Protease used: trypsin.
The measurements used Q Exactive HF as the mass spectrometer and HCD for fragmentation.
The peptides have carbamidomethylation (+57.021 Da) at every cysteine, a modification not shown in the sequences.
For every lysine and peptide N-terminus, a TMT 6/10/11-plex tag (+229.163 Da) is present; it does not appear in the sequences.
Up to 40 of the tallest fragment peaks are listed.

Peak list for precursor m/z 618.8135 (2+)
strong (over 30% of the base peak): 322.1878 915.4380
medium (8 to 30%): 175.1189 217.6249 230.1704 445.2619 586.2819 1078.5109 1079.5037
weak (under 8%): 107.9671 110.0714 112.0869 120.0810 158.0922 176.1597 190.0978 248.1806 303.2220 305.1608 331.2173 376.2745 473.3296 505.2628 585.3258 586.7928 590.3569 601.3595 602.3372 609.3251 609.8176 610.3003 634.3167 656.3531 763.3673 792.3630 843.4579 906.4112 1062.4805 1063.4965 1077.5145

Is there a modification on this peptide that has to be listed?
No reportable modification.

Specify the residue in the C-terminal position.
R, arginine.

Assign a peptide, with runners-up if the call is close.
TNPNSGDFR
Conf.: 0.95

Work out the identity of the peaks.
{"y2": 322.1878, "b7": 915.4380, "y1": 175.1189, "cleaved tag": 230.1704, "b2": 445.2619, "p-NH3++": 610.3003, "y7": 792.3630, "b1": 331.2173, "y1-NH3": 158.0922, "F immonium": 120.0810, "y2-NH3": 305.1608, "R-NH3 immonium": 112.0869, "y8": 906.4112, "a1": 303.2220, "b4": 656.3531}

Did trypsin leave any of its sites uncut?
Missed cleavages: none.